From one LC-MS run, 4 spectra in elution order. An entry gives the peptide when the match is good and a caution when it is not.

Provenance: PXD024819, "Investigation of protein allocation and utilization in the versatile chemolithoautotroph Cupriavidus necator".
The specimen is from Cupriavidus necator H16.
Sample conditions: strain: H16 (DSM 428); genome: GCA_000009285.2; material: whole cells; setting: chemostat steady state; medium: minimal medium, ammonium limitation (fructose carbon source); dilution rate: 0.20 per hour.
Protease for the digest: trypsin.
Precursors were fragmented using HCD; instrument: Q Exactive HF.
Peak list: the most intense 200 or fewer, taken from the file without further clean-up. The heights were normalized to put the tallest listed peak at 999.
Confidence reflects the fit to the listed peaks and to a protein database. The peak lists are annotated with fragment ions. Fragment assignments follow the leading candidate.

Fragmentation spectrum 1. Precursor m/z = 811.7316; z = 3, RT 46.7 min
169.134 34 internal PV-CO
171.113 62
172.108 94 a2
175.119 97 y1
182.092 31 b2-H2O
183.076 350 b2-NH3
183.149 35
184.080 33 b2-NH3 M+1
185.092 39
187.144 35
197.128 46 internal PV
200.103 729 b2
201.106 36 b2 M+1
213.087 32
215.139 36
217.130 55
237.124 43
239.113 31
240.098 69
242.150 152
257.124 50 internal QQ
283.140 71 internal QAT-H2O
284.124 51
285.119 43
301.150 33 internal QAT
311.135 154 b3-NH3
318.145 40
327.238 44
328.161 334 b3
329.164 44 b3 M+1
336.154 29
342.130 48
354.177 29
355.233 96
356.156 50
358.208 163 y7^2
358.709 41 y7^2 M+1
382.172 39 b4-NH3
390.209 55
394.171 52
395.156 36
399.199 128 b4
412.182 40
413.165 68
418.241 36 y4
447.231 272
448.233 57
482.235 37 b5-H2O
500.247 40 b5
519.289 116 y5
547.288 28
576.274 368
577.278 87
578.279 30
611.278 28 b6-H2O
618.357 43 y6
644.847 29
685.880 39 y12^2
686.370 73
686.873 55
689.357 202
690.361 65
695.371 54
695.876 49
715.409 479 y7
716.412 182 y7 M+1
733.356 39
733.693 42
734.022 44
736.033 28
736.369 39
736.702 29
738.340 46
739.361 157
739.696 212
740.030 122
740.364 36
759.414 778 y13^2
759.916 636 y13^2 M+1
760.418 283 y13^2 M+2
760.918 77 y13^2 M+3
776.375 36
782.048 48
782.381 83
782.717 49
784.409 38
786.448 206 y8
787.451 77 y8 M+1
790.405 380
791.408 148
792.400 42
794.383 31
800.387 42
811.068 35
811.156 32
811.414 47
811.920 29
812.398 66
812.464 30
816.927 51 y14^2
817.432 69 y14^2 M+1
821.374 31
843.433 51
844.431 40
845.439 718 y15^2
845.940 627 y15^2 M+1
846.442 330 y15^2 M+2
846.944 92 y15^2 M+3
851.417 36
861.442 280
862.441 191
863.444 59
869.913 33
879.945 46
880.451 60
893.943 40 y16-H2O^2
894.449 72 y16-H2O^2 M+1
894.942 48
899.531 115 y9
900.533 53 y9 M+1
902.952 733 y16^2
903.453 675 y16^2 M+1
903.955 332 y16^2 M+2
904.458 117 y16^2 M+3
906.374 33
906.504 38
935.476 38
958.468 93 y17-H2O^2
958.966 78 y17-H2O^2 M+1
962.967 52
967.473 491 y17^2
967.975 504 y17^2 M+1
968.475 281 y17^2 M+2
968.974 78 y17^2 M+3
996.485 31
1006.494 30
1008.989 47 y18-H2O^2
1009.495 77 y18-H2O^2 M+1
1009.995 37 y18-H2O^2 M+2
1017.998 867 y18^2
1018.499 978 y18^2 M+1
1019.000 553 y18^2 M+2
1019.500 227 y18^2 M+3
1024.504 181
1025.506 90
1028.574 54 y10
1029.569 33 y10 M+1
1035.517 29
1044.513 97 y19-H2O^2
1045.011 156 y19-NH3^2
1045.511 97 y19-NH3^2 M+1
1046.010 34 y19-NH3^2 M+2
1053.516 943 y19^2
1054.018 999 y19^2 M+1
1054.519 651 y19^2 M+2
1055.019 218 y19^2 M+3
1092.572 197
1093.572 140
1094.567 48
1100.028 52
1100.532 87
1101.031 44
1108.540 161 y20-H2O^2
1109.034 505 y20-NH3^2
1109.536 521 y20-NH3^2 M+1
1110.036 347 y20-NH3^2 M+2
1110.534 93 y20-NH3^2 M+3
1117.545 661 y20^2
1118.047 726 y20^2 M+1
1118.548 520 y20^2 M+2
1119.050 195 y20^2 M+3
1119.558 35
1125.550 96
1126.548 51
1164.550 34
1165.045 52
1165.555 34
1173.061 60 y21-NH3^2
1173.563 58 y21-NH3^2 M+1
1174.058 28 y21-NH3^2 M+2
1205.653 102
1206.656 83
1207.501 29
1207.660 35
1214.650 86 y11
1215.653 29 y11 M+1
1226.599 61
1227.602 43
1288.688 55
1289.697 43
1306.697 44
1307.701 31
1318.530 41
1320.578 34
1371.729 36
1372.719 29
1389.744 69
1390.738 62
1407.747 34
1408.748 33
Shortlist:
1. AQQATEN[Deamidated]GDFRWEIAPVTVSGR, probability 0.99

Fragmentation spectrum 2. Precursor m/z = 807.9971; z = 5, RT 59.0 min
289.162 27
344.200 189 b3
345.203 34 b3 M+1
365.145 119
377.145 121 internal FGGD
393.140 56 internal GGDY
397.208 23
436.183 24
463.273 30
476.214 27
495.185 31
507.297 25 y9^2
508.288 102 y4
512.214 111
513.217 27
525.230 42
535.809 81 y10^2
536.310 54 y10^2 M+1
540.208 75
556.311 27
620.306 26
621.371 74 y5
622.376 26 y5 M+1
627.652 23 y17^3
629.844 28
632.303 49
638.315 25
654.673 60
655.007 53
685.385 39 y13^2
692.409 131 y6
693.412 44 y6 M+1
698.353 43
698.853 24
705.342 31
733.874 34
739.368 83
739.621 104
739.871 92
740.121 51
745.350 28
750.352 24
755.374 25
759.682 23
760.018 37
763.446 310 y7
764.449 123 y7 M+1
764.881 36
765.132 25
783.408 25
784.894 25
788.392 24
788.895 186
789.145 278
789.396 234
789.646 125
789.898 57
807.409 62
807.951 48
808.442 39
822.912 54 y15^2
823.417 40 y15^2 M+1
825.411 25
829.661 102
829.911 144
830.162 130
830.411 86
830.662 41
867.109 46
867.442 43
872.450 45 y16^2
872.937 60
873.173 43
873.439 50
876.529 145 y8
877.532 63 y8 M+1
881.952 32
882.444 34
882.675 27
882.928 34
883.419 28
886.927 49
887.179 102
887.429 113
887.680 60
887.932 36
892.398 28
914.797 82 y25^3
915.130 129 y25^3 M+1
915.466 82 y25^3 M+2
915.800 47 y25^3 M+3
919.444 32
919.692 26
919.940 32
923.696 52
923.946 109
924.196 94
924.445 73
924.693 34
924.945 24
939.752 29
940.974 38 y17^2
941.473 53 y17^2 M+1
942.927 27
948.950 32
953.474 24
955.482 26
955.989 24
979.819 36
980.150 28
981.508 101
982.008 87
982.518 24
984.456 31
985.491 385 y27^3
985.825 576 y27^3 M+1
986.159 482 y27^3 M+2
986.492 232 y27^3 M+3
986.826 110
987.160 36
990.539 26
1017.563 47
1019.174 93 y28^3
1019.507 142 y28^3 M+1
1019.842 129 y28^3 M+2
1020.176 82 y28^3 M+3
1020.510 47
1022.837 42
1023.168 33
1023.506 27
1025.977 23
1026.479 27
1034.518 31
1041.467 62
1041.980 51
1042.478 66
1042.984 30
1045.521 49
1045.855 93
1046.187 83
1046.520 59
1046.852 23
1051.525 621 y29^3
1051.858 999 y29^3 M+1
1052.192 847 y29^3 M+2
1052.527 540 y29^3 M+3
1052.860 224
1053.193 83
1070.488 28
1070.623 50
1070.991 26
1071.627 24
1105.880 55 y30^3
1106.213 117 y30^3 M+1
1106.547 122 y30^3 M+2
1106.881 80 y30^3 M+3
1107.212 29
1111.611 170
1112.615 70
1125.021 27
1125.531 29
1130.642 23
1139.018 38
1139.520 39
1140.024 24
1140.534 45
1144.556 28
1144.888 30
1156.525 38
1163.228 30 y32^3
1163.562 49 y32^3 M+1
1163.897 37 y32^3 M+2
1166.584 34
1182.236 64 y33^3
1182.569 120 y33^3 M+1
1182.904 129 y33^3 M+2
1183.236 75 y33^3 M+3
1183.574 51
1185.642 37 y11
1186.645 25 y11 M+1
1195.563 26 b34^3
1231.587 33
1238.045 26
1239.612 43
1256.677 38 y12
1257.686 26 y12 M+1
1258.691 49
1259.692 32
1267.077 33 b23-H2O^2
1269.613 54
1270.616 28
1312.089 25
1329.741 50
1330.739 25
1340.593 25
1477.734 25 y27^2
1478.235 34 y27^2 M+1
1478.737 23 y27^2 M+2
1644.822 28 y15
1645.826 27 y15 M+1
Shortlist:
1. LMVFGGDYPTPDGTGVRDYIHVC[Carbamidomethyl]DLADGHLAALGYLR via the M+1 peak, probability 0.99

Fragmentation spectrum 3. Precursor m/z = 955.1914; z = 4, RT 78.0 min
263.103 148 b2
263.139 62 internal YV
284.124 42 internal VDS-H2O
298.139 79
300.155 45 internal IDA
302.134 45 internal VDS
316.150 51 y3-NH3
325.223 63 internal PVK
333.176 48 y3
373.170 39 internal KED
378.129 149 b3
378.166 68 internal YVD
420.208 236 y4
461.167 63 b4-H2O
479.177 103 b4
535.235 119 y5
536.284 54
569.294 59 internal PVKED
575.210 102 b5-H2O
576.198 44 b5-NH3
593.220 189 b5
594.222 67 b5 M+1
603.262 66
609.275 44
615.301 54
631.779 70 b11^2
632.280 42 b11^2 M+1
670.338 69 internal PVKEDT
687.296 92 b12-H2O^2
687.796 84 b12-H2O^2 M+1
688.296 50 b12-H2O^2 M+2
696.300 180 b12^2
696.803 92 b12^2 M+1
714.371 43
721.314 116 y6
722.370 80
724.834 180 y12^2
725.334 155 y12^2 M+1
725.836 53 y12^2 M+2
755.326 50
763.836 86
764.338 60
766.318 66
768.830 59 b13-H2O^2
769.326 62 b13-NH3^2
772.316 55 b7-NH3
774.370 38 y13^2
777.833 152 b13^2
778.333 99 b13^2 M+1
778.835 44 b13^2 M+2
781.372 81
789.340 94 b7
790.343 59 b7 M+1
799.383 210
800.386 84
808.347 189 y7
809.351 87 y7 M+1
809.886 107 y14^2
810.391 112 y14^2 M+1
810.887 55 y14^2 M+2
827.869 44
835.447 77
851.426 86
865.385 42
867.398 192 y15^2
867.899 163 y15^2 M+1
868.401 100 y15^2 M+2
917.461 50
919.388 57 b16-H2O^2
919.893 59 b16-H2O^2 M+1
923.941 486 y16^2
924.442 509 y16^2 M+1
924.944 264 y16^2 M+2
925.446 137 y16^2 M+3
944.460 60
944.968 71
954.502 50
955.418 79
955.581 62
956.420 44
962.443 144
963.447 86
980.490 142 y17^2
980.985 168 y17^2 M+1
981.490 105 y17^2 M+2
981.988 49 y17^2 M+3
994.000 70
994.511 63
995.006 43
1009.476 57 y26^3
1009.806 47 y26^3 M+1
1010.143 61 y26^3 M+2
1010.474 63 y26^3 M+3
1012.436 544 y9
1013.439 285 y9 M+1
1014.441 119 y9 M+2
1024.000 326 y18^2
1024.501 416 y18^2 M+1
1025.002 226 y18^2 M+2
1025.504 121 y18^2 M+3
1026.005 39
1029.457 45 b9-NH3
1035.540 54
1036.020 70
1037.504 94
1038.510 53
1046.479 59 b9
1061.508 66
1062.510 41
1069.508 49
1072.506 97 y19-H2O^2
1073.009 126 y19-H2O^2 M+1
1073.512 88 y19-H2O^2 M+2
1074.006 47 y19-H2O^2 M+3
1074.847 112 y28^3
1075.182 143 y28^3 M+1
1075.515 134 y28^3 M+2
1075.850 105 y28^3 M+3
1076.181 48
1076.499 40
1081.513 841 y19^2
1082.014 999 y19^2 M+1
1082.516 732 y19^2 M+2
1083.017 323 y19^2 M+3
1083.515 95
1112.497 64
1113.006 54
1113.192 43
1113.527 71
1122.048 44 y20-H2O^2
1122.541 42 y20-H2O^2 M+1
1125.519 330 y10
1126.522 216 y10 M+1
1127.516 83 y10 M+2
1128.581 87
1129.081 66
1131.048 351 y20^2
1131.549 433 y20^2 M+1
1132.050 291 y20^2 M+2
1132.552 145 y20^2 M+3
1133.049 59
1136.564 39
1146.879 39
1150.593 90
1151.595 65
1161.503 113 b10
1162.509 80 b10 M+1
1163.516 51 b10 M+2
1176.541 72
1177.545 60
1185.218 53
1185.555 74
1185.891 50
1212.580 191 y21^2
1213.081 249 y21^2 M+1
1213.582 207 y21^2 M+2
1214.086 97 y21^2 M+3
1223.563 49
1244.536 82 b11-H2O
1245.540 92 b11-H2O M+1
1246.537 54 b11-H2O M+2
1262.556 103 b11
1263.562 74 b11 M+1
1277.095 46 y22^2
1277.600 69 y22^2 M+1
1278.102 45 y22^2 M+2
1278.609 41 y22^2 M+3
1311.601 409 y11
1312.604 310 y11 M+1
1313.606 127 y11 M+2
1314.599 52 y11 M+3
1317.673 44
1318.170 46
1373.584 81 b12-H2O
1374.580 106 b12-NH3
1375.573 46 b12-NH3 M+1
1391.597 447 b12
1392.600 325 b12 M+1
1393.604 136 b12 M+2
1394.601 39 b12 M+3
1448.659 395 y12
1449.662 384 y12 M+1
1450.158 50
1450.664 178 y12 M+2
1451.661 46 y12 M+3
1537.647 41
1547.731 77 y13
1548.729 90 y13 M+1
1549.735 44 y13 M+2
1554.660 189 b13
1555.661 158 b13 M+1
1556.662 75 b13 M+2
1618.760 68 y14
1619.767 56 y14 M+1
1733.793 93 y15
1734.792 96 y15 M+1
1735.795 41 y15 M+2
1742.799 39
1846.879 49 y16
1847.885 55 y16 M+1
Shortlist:
1. FDDTNPVKEDTEYVDSIIDAVHWLGFSWDSEGK via the M+3 peak, probability 0.99

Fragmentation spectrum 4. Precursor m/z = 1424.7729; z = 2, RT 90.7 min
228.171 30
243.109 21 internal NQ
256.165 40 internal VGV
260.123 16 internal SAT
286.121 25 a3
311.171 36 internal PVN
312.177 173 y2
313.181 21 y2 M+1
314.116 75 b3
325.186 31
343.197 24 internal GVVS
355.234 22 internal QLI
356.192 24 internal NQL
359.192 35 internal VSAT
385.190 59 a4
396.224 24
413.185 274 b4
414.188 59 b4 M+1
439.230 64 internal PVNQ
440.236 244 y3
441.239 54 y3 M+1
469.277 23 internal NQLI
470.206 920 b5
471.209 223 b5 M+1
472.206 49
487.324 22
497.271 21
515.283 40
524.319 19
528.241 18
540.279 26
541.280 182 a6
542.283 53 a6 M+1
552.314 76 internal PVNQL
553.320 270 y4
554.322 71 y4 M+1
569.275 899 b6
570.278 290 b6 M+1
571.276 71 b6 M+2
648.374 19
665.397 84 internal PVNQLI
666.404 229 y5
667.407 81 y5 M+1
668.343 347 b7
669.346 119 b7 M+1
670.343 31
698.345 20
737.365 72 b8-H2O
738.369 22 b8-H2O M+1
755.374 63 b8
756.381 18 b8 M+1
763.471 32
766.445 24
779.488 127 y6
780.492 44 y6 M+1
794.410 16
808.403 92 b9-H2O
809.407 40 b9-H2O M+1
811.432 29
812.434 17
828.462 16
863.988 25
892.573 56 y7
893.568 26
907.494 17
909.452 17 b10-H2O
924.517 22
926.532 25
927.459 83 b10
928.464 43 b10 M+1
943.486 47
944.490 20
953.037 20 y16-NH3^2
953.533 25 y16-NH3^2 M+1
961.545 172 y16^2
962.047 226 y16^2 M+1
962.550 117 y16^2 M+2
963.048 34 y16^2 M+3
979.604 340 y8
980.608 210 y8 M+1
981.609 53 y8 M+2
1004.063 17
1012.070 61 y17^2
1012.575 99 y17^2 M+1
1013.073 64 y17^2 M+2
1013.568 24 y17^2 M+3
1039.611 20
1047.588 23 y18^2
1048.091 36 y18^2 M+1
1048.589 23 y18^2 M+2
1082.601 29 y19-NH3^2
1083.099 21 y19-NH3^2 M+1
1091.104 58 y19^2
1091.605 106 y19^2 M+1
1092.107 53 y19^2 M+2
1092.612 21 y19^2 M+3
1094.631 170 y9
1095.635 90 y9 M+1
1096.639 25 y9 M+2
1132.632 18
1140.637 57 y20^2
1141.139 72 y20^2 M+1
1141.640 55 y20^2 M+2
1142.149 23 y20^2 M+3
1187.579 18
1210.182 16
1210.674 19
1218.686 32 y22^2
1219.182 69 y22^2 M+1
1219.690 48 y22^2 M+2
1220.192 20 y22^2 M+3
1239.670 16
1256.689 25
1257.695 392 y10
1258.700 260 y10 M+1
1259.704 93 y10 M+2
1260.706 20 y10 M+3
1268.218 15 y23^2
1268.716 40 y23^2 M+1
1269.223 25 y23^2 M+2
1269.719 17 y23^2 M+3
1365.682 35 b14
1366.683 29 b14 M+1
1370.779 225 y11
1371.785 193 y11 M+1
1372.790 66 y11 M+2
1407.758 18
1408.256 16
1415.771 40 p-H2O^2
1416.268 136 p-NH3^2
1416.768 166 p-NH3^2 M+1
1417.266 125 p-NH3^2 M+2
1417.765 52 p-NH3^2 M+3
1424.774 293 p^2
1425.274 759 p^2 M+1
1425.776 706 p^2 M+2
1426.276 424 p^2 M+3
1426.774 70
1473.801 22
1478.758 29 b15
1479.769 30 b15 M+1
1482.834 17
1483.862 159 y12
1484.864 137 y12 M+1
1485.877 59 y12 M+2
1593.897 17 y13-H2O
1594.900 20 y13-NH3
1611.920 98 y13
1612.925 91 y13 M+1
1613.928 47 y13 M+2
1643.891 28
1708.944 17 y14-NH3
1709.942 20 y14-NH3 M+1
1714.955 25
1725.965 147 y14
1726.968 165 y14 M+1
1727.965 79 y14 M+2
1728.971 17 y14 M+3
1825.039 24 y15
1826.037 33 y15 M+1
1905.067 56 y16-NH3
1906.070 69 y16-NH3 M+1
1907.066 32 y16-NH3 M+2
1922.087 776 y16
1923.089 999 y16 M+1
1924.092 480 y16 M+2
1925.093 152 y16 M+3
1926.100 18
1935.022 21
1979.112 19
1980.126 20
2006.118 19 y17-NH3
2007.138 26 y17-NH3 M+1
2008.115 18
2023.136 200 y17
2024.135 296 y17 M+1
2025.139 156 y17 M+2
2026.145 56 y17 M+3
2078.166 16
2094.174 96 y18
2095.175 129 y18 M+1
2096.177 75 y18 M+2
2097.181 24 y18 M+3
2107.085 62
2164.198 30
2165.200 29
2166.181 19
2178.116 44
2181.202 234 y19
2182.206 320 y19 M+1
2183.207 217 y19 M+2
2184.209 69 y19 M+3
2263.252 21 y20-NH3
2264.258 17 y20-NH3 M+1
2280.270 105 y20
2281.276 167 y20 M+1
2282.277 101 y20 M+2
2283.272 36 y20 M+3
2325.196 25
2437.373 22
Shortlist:
1. C[Pyro-carbamidomethyl]GIVGVVSATPVNQLIYDSLLLLQHR, probability 0.70